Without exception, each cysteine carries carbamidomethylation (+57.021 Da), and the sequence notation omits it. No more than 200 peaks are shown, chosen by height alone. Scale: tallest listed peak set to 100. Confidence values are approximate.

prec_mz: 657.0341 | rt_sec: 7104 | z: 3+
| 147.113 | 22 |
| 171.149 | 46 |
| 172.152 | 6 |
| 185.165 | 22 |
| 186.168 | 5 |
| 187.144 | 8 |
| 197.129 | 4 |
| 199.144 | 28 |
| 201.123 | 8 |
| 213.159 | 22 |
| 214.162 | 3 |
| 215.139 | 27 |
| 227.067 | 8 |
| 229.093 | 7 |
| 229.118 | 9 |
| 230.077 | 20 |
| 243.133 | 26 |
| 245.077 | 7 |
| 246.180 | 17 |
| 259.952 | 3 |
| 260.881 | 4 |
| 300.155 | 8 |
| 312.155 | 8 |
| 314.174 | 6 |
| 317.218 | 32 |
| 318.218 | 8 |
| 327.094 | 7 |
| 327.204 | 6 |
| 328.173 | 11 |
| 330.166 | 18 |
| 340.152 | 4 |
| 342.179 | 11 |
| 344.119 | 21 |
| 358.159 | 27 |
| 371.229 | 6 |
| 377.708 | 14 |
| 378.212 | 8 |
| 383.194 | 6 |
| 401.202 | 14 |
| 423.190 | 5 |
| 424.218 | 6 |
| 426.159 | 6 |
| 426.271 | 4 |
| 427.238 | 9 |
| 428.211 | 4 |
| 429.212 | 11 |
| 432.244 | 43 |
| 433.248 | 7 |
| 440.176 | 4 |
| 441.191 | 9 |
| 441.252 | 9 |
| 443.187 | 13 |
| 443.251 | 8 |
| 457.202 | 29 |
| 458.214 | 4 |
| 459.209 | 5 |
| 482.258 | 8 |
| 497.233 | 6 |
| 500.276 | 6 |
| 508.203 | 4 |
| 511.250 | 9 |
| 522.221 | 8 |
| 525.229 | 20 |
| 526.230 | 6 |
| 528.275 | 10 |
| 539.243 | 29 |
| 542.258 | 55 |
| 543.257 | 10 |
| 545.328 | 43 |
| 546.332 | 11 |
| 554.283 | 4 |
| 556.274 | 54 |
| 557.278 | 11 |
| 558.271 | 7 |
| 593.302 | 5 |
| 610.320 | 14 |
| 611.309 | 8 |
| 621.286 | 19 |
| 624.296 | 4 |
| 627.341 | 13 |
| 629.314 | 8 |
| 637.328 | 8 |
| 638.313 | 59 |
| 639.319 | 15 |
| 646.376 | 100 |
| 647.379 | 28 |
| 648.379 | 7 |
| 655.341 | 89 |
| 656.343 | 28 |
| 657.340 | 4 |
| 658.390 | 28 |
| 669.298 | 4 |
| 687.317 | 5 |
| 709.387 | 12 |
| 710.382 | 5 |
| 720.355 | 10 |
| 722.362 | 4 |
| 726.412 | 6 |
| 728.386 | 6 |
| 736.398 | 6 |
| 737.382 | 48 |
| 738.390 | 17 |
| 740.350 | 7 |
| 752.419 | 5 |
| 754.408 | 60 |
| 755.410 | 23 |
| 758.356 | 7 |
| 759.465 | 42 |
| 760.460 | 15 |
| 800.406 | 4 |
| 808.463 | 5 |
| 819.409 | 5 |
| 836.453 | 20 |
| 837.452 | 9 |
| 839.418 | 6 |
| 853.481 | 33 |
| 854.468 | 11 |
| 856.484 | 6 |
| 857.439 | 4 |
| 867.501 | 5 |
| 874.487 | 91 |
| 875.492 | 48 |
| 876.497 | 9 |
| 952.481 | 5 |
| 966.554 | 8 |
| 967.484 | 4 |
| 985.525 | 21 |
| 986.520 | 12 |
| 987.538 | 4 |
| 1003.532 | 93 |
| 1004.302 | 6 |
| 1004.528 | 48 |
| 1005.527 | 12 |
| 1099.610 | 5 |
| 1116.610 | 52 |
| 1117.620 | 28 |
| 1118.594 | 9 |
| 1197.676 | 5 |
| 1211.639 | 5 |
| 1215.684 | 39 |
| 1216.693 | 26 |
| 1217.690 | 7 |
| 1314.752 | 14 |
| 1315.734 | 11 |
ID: VVDNNIVVLEDLTLDAVK (very strong, 99%)
PTMs: none | Error: +1.3 ppm | Share of listed intensity explained: 78% | Cleavages seen: 16 of 17 | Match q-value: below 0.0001 | Species: Bacillus atrophaeus | Measured neutral mass: 1968.080 Da
Marked peaks: 147.113 y1, 171.149 a2, 172.152 a2 13C, 185.165 int. IV-CO, 186.168 int. IV-CO 13C, 187.144 int. LT-CO, 197.129 int. LT-H2O, 199.144 b2, 201.123 int. DL-CO, 213.159 int. IV, 214.162 int. IV 13C, 215.139 int. LT, 227.067 int. ED-H2O, 229.093 int. NN, 229.118 int. DL, 230.077 int. DN, 243.133 int. LE, 245.077 int. ED, 246.180 y2, 300.155 int. LDA, 312.155 int. DLT-H2O, 314.174 b3, 317.218 y3, 318.218 y3 13C, 327.204 int. NIV, 330.166 int. DLT, 340.152 int. LED-H2O, 342.179 int. NNI, 344.119 int. DNN, 358.159 int. LED, 371.229 y7-H2O++, 401.202 int. TLDA, 426.271 int. NIVV, 428.211 b4, 432.244 y4, 433.248 y4 13C, 443.187 int. VDNN, 443.251 int. DLTL, 457.202 int. DNNI, 459.209 int. EDLT, 525.229 b5-NH3, 526.230 b5-NH3 13C, 542.258 b5, 543.257 b5 13C, 545.328 y5, 546.332 y5 13C, 627.341 a6, 637.328 b6-H2O, 638.313 b6-NH3, 639.319 b6-NH3 13C, 646.376 y6, 647.379 y6 13C, 648.379 y6 13C2, 655.341 b6, 656.343 b6 13C, 726.412 a7, 736.398 b7-H2O, 737.382 b7-NH3, 738.390 b7-NH3 13C, 754.408 b7, 755.410 b7 13C, 759.465 y7, 836.453 b8-NH3, 837.452 b8-NH3 13C, 853.481 b8, 856.484 y8-H2O, 874.487 y8, 875.492 y8 13C, 876.497 y8 13C2, 966.554 b9, 985.525 y9-H2O, 986.520 y9-H2O 13C, 1003.532 y9, 1004.528 y9 13C, 1005.527 y9 13C2, 1116.610 y10, 1117.620 y10 13C, 1197.676 y11-H2O, 1215.684 y11, 1216.693 y11 13C, 1217.690 y11 13C2, 1314.752 y12

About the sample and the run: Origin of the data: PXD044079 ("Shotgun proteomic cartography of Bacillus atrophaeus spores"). Species: Bacillus atrophaeus ATCC 9372. Conditions of this sample: strain: ATCC 9372; material: spores; extract: SDS-PAGE single band, trypsin digest. The peptides result from digestion with trypsin. Source instrument: Q Exactive HF.